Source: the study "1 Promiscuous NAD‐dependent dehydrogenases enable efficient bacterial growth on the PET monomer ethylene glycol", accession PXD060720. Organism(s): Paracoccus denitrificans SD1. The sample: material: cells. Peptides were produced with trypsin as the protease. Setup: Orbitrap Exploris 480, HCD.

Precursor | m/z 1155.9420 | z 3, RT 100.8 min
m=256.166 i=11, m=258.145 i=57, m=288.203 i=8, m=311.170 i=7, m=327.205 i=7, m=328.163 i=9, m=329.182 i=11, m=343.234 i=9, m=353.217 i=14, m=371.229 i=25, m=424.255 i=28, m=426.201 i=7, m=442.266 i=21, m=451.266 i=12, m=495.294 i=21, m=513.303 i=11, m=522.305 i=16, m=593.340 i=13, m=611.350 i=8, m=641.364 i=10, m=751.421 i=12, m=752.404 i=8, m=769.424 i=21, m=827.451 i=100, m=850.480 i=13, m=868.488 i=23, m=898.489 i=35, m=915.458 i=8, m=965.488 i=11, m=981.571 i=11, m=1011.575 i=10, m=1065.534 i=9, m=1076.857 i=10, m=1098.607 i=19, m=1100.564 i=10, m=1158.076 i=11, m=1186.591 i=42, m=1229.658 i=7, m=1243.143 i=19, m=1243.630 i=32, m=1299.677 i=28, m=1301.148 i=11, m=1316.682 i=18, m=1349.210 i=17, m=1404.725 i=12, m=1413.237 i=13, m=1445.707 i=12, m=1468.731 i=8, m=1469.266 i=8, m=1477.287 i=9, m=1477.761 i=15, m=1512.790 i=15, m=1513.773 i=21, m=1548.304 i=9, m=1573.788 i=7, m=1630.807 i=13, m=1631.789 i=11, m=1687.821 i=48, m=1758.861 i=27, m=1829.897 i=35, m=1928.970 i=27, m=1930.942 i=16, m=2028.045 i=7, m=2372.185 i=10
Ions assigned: 288.203 -> y2 +IR, 451.266 -> y3 +Y, 522.305 -> y4 +A, 593.340 -> y5 +A, 827.451 -> y7 +PH, 898.489 -> y8 +A, 1011.575 -> y9 +L, 1098.607 -> y10 +S, 1229.658 -> y11 +M, 1316.682 -> y12 +S, 1445.707 -> y13 +E, 1573.788 -> y14 +Q, 1630.807 -> y15 +G, 1687.821 -> y16 +G, 1758.861 -> y17 +A, 1829.897 -> y18 +A, 915.458 -> y18 2+, 1928.970 -> y19 +V, 2028.045 -> y20 +V, 1100.564 -> y22 2+ +AT, 1158.076 -> y23 2+ +D, 2372.185 -> y24 +G, 1186.591 -> y24 2+, 1243.143 -> y25 2+ +L, 1299.677 -> y26 2+ +L, 1349.210 -> y27 2+ +V, 1413.237 -> y28 2+ +Q, 1512.790 -> y30 2+ +AQ, 1548.304 -> y31 2+ +A, 258.145 -> b3 +SVA, 371.229 -> b4 +L, 442.266 -> b5 +A, 513.303 -> b6 +A, 641.364 -> b7 +Q, 769.424 -> b8 +Q, 868.488 -> b9 +V, 981.571 -> b10 +L, 1404.725 -> y28-NH3 2+, 353.217 -> b4-H2O, 424.255 -> b5-H2O, 495.294 -> b6-H2O, 751.421 -> b8-H2O, 752.404 -> b8-NH3, 850.480 -> b9-H2O, 343.234 -> a4, 256.166 -> ALA internal, 327.205 -> ALAA internal, 328.163 -> AQQ internal
Call: SVALAAQQVLLGDATVVAAGGQESMSLAPHAAYIR, probability 0.99
Monoisotopic mass: 3464.8086 Da
Precursor error: -1.3 ppm
Bond coverage: 29 of 34
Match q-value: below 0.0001
Species: Paracoccus denitrificans
Observed mass: 3464.804 Da